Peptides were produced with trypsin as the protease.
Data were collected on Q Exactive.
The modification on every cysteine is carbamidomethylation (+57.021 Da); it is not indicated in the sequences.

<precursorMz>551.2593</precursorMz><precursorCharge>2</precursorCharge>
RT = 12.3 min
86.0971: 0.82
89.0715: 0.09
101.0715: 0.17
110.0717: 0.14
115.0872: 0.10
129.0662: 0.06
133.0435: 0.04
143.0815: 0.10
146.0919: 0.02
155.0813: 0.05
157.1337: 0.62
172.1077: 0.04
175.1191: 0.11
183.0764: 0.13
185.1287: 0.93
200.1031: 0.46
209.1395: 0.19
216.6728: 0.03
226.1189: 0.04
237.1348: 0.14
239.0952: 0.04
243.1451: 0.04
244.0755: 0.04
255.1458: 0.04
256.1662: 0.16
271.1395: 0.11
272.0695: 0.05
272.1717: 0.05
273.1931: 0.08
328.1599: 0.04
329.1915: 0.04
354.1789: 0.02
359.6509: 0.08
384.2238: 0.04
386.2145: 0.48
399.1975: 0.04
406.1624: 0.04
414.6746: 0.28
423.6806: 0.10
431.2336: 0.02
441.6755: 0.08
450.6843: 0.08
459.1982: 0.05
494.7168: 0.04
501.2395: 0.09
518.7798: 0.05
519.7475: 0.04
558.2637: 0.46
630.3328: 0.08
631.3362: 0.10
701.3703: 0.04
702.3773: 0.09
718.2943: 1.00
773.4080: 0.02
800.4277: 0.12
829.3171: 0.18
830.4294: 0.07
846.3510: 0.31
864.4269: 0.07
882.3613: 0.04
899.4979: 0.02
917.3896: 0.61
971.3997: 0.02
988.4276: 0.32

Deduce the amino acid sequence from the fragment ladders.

For precursor m/z 551.2593 and charge 2+: neutral mass 1100.504 Da.

y-ion series, C-terminus onward, starting at 19.018 (water plus a proton):
y1 175.1191: +156.1013 = R
y2 272.1717: +97.0526 = P
y3 329.1915: +57.0198 = G
y4 386.2145: +57.0230 = G
y5 501.2395: +115.0250 = D
y6 558.2637: +57.0242 = G
y7 718.2943: +160.0306 = C(+57.02)
y8 846.3510: +128.0567 = Q
y9 917.3896: +71.0386 = A
y10 988.4276: +71.0380 = A
Mass difference, last y ion to MH+: 113.08 = L/I

The b series is read from the N-terminus and starts from a proton (1.007):
b2 185.1287: +184.1214 = a gap (could be A + L/I, in either order)
b3 256.1662: +71.0375 = A
b4 384.2238: +128.0576 = Q

Match: IAAQCGDGGPR, calculated mass 1100.503 Da. The ladders do not distinguish L from I.

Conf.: 0.99
Fragment matches:
86.0971 → imm L/I
101.0715 → imm Q
115.0872 → int(AA-CO)
133.0435 → imm C(cam)
143.0815 → int(AA)
155.0813 → int(GP)
157.1337 → a_2
172.1077 → int(AQ-CO)
175.1191 → y_1
185.1287 → b_2
200.1031 → int(AQ)
255.1458 → y_2-NH3
256.1662 → b_3
271.1395 → int(AAQ)
272.1717 → y_2
329.1915 → y_3
359.6509 → y_7²⁺
384.2238 → b_4
386.2145 → y_4
414.6746 → y_8-H2O²⁺
423.6806 → y_8²⁺
450.6843 → y_9-NH3²⁺
459.1982 → y_9²⁺
494.7168 → y_10²⁺
501.2395 → y_5
558.2637 → y_6
718.2943 → y_7
846.3510 → y_8
917.3896 → y_9
971.3997 → y_10-NH3
988.4276 → y_10